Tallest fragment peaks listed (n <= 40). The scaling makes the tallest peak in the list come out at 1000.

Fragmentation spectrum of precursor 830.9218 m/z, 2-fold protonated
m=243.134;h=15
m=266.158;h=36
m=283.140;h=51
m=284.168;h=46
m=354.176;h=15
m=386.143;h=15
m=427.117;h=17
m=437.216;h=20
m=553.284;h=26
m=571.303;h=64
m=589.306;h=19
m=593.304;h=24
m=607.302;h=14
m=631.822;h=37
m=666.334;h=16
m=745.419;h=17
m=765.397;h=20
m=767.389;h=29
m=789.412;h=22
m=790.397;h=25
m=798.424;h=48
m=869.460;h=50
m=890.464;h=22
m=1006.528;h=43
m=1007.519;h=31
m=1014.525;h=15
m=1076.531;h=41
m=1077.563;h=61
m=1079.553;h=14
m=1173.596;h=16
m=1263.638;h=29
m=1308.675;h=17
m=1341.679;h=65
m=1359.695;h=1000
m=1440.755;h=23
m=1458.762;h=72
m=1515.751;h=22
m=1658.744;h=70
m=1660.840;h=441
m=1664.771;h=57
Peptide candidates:
1) CVVPGQAHAQVTWHK | 99%
Calculated monoisotopic mass: 1659.8304 Da | Error: -0.8 ppm | Intensity explained: 77% | Bonds covered: 9 of 14 | Species: Homo sapiens | Neutral mass: 1659.829 Da
Annotation: 283.14: int. PGQ; 284.17: y2; 354.18: int. PGQA; 553.28: y4-H2O; 571.30: y4; 631.82: y11++; 798.42: y6; 869.46: y7; 1006.53: y8; 1077.56: y9; 1173.60: b12-H2O; 1341.68: y12-H2O; 1359.70: y12; 1440.76: y13-H2O; 1458.76: y13; 1660.84: prec

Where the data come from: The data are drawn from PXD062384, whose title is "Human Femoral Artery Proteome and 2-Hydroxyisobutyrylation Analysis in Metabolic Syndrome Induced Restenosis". The material is from Homo sapiens. The sample was digested using trypsin. Tandem mass spectra were obtained on timsTOF Pro. The peak lists were processed by MaxQuant, which moves fragments of known charge to their 1+ m/z.